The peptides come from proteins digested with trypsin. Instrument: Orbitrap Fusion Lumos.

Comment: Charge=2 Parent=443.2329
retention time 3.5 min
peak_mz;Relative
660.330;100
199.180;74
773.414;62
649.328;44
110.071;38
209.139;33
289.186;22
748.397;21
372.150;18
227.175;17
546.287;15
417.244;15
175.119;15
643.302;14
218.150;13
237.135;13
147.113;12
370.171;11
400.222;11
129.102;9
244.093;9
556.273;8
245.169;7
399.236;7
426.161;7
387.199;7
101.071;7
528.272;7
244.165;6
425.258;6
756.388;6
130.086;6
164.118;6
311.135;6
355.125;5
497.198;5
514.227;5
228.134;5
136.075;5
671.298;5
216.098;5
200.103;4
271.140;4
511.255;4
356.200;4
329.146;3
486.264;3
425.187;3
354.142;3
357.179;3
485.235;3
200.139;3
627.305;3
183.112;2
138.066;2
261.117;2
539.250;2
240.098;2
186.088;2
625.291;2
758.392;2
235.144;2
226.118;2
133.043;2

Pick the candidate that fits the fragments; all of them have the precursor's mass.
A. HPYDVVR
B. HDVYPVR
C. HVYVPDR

Selected: C, HVYVPDR. b and y ions matched to peaks: 2 for A, 2 for B and 6 for C.

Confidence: 98%
Labelled peaks:
mz,ion
649.328,y_5
110.071,imm. H
209.139,a_2
748.397,y_6
175.119,y_1
237.135,b_2
370.171,y_3-NH3
387.199,y_3
136.075,imm. Y
486.264,y_4